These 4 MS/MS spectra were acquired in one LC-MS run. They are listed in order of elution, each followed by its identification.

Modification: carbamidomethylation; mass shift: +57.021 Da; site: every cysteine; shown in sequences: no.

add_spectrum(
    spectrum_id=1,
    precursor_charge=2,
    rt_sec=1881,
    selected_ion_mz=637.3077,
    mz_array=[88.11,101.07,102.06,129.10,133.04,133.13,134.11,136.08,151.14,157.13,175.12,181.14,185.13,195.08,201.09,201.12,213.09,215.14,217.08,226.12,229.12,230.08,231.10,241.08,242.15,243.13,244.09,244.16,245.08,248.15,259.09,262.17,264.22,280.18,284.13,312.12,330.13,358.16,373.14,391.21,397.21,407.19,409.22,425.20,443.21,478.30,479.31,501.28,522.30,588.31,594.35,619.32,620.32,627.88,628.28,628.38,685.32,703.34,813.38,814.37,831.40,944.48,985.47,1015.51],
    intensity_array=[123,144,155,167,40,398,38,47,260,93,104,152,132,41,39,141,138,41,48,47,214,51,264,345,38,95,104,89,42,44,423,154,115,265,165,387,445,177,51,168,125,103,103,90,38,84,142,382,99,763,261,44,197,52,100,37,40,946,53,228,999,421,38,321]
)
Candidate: EEALQDSPQTR 99%
Monoisotopic mass: 1272.5946 Da
Residues whose order the peaks leave open: P8-T10
Matched peaks: 101.07 immonium Q, 102.06 a(1)+, 157.13 internal AL-CO, 175.12 y(1)+, 185.13 internal AL, 201.09 internal EA, 226.12 internal PQ, 231.10 a(2)+, 241.08 b(2)-H2O+, 242.15 internal LQ, 244.09 internal QD, 259.09 b(2)+, 312.12 b(3)-H2O+, 330.13 b(3)+, 407.19 y(7)-H2O++, 425.20 b(4)-H2O+, 443.21 b(4)+, 501.28 y(4)+, 588.31 y(5)+, 685.32 y(6)-H2O+, 703.34 y(6)+, 814.37 y(7)-NH3+, 831.40 y(7)+, 944.48 y(8)+, 1015.51 y(9)+

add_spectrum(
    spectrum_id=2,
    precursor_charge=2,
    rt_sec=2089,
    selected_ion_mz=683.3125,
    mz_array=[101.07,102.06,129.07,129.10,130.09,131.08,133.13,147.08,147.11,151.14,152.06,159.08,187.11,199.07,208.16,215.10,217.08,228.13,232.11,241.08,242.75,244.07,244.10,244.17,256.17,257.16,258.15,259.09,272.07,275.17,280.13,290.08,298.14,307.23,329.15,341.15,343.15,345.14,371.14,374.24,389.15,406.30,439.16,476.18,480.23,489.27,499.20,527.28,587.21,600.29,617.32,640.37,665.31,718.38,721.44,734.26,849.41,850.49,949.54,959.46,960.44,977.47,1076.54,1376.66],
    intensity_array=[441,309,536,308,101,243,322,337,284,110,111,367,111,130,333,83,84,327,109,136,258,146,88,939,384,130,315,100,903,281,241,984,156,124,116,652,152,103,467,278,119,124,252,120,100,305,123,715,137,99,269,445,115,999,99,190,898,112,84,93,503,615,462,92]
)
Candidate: ECVQMTQDVQK 99%
Monoisotopic mass: 1364.6064 Da
Residues whose order the peaks leave open: E1-C2
Matched peaks: 101.07 immonium Q, 102.06 a(1)+, 129.10 y(1)-H2O+, 130.09 y(1)-NH3+, 147.11 y(1)+, 187.11 internal DV-CO, 215.10 internal DV, 228.13 internal VQ, 257.16 y(2)-H2O+, 258.15 y(2)-NH3+, 272.07 b(2)-H2O+, 275.17 y(2)+, 290.08 b(2)+, 345.14 internal TQD, 371.14 b(3)-H2O+, 374.24 y(3)+, 389.15 b(3)+, 476.18 internal MTQD, 480.23 y(8)-H2O++, 489.27 y(4)+, 600.29 y(5)-NH3+, 617.32 y(5)+, 718.38 y(6)+, 849.41 y(7)+, 959.46 y(8)-H2O+, 960.44 y(8)-NH3+, 977.47 y(8)+, 1076.54 y(9)+

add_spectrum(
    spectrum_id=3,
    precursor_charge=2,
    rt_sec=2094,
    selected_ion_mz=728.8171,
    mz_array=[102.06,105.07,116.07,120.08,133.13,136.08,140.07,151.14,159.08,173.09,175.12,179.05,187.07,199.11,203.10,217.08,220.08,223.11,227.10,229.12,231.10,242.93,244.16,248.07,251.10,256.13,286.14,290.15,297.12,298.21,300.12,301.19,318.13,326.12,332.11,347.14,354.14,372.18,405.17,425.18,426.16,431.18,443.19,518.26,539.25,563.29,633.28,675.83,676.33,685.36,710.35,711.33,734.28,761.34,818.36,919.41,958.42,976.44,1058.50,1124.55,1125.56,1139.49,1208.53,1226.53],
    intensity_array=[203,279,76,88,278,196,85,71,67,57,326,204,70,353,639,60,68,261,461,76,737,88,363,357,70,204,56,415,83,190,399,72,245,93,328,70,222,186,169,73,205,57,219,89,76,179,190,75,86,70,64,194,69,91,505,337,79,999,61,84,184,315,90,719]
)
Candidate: TESYGTGQDIDDR 99%
Monoisotopic mass: 1455.6114 Da
Residues whose order the peaks leave open: T1-E2
Matched peaks: 102.06 immonium E, 136.08 immonium Y, 159.08 internal GT, 175.12 y(1)+, 203.10 a(2)+, 217.08 internal ES, 223.11 internal SY-CO, 229.12 internal DI, 231.10 b(2)+, 251.10 internal SY, 290.15 y(2)+, 300.12 b(3)-H2O+, 318.13 b(3)+, 405.17 y(3)+, 518.26 y(4)+, 633.28 y(5)+, 761.34 y(6)+, 818.36 y(7)+, 919.41 y(8)+, 958.42 y(9)-H2O+, 976.44 y(9)+, 1139.49 y(10)+, 1208.53 y(11)-H2O+, 1226.53 y(11)+

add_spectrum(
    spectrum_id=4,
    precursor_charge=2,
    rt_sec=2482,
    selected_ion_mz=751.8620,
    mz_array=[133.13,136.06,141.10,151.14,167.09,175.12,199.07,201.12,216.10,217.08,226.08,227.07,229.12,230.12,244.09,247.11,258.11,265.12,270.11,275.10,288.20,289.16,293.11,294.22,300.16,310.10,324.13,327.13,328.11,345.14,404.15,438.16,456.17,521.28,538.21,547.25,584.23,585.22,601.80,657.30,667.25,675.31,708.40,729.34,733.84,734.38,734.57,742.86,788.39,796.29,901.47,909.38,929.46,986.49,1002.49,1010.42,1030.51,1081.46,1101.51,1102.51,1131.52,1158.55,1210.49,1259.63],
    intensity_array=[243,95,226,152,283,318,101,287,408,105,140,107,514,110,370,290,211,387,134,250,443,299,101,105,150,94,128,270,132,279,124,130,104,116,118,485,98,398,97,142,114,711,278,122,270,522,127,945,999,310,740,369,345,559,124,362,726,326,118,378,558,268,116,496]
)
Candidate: QDTQELLQEENR 99%
Monoisotopic mass: 1501.7009 Da
Residues whose order the peaks leave open: Q1-D2
Matched peaks: 175.12 y(1)+, 199.07 internal DT-H2O, 216.10 a(2)+, 217.08 internal DT, 226.08 b(2)-H2O+, 227.07 b(2)-NH3+, 230.12 internal TQ, 244.09 b(2)+, 258.11 internal QE, 289.16 y(2)+, 327.13 b(3)-H2O+, 328.11 b(3)-NH3+, 345.14 b(3)+, 456.17 b(4)-NH3+, 547.25 y(4)+, 584.23 b(5)-H2O+, 585.22 b(5)-NH3+, 657.30 y(5)-H2O+, 675.31 y(5)+, 742.86 precursor-H2O++, 788.39 y(6)+, 901.47 y(7)+, 1030.51 y(8)+, 1259.63 y(10)+

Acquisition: Organism(s): Homo sapiens. Recorded for this sample: strain: HCA2-hTert; material: primary fibroblasts; genotype: wild type; treatment: heavy SILAC labeling (13C6 Arg, 13C6 Lys); time: 4 days of labeling; medium: SILAC MEM with 15% dialyzed FBS; setting: confluent quiescent culture; fraction: 1. For these spectra the fragmentation method was HCD.